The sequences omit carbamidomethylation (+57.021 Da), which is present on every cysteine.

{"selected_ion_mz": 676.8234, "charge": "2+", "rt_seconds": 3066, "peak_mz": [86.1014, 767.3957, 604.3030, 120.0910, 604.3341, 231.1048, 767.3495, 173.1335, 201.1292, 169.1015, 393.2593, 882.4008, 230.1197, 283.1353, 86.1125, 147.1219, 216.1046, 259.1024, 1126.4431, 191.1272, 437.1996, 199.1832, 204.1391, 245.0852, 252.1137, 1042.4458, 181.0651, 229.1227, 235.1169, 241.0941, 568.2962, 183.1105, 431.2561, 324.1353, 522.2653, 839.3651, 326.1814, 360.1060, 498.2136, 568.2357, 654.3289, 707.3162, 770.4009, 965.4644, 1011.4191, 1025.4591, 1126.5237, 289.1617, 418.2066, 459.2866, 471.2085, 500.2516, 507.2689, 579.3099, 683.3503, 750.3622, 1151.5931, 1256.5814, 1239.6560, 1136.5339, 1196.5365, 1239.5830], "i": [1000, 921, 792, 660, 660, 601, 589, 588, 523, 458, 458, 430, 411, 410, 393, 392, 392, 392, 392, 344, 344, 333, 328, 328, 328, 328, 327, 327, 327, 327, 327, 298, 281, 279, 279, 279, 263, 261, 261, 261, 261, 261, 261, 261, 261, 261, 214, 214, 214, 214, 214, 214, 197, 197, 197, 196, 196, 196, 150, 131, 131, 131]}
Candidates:
1. LLDEDYPAFNR - very strong
Modified residues: none
Chemical formula: C61H89N15O20
Mass error: -6.3 ppm
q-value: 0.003
Precursor neutral mass: 1351.632 Da
Explained peaks: 289.16 y2, 507.27 y4, 604.33 y5, 767.40 y6, 882.40 y7, 1011.42 y8, 1126.44 y9, 1239.58 y10, 750.36 y6-NH3, 199.18 a2

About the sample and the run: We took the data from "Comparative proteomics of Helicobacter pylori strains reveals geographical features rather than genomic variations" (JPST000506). Recorded for this sample: organism: Helicobacter pylori. The proteins had been digested by trypsin.